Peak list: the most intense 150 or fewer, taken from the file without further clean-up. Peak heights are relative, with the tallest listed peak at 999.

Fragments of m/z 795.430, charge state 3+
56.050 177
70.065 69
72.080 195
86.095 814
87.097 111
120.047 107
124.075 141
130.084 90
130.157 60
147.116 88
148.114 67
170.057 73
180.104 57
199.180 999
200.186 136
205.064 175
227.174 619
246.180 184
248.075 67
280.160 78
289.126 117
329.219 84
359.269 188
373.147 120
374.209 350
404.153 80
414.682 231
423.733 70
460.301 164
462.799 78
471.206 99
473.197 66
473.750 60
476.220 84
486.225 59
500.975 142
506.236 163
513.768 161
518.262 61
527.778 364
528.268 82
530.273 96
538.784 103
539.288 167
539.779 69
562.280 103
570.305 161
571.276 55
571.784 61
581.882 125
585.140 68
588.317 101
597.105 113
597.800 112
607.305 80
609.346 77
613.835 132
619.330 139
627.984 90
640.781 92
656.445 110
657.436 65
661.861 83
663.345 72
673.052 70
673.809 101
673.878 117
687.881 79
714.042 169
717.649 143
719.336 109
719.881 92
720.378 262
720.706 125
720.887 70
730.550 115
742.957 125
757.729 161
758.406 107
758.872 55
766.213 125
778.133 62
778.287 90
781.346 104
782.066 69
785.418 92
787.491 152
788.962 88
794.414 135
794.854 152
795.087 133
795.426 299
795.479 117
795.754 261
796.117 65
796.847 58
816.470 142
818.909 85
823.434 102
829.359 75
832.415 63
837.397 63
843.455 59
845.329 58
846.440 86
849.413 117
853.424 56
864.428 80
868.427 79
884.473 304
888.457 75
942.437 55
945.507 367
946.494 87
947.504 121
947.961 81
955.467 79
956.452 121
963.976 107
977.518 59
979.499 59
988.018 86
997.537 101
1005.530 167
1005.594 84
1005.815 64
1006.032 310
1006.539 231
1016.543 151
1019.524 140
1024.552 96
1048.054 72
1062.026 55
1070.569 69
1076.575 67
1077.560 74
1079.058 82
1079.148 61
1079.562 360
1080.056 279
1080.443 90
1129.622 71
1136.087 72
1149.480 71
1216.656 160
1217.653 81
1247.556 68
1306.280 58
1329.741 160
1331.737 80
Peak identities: P immonium 70.065 | V immonium 72.080 | L/I immonium 86.095 | L/I immonium isotope 87.097 | y1-NH3 130.084 | y1 147.116 | a2 199.180 | a2 isotope 200.186 | M[Oxidation]G internal 205.064 | b2 227.174 | y2 246.180 | y3 359.269 | b3 374.209 | b5 518.262 | b10++ 528.268 | y6 656.445 | b14++ 720.378 | y21+++ 757.729 | parent+++ 795.426 | parent+++ isotope 795.754 | y7 816.470 | y16++ 884.473 | y8 945.507 | b9 956.452 | y18++ 977.518 | y19-NH3++ 997.537 | y19++ 1006.032 | y19++ isotope 1006.539 | y9 1016.543 | y20++ 1079.562 | y20++ isotope 1080.056 | y10 1129.622 | y21++ 1136.087 | y11 1216.656 | y11 isotope 1217.653 | y12 1329.741
Interpretation: LIM[Oxidation]GSVSN[Deamidated]HVISLAEC[Carbamidomethyl]PVTIVK
Posterior probability: 0.90
Not ruled out: LIM[Oxidation]GSVSNHVISLAEC[Carbamidomethyl]PVTIVK selected as M+1 (0.05)
Deamidation and a 13C precursor both add about 1 Da.
Modifications: oxidation on M3, deamidation on N8 and carbamidomethylation on C16 | Theoretical neutral mass: 2383.2491 Da | Intensity explained: 43% | Cleavages seen: 17 of 21 | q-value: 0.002

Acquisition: Derived from Morus alba. Experimental condition: material: suspension culture cells; extract: total protein, phenol extraction, tryptic digest. For digestion, trypsin was used. Which instrument and fragmentation? 6550 iFunnel Q-TOF LC/MS and CID.